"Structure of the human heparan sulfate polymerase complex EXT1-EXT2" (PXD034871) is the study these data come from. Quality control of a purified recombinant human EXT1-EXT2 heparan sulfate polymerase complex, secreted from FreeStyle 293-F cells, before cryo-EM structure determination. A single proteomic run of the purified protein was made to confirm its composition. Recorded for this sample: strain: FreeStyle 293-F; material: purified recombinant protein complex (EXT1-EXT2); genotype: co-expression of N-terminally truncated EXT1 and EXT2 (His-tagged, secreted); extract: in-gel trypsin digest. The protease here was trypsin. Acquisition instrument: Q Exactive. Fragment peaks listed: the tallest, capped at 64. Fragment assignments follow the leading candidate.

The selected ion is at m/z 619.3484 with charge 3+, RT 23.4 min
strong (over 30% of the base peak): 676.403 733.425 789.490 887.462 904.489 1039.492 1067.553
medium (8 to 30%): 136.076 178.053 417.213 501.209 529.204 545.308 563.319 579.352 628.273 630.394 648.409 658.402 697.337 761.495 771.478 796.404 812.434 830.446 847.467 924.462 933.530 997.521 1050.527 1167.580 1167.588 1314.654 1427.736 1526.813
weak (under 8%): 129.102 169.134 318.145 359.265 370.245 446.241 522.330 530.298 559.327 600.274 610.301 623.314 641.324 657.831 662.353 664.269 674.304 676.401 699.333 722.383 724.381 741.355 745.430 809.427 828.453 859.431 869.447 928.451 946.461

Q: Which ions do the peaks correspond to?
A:
- y3, 359.27
- y4, 522.33
- y5, 579.35
- y7, 733.43
- y8, 847.47
- y9, 904.49
- y10, 1067.55
- b5, 563.32
- b6, 676.40
- b7, 789.49
- y1-H2O, 129.10
- y8-NH3, 830.45
- y9-NH3, 887.46
- y10-NH3, 1050.53
- b4-H2O, 446.24
- b5-H2O, 545.31
- b7-H2O, 771.48
- a6, 648.41
- a7, 761.50
- PGY internal, 318.15
- PGYV internal, 417.21
- PGYVL internal, 530.30
- Y immonium, 136.08

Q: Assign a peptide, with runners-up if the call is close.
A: KAYTVLLYGNGPGYVLK
Est. probability: 99%

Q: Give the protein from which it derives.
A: Alkaline phosphatase, placental type (ALPP, P05187), residues 408 to 424 (shared; other genes: 1).

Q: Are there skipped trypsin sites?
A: Missed cleavages: 1; C-terminal to K1.